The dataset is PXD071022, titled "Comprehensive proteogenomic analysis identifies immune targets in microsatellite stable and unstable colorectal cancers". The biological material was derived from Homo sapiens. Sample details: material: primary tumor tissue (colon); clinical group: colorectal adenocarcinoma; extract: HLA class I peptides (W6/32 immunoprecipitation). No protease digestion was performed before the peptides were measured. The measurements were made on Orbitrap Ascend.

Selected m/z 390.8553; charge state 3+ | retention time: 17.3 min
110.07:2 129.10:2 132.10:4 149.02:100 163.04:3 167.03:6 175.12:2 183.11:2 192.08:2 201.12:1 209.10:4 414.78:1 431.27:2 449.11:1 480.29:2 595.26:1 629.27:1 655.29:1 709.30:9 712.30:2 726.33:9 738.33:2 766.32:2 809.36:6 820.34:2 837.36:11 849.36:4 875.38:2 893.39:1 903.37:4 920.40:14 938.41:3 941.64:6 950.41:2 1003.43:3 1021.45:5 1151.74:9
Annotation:
* 920.40 = b8-H2O
* 837.36 = b7
* 709.30 = b6
* 809.36 = a7
* 1021.45 = b9-H2O
* 209.10 = b2
* 132.10 = y1
* 938.41 = b8
* 110.07 = immonium H
* 820.34 = b7-NH3
* 595.26 = b5
Likeliest peptide: AHDRDNQTTL
Estimated probability: 0.99
PTMs: none; Calculated mass: 1169.5425 Da; Explained intensity: 26%; Cleavages seen: 6 of 9; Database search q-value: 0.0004; From protein: Probable E3 ubiquitin-protein ligase HERC1 (HERC1, Q15751); Protein positions: 3397-3406; Observed mass: 1169.544 Da; Order taken from the database: A1-H2, D3-D5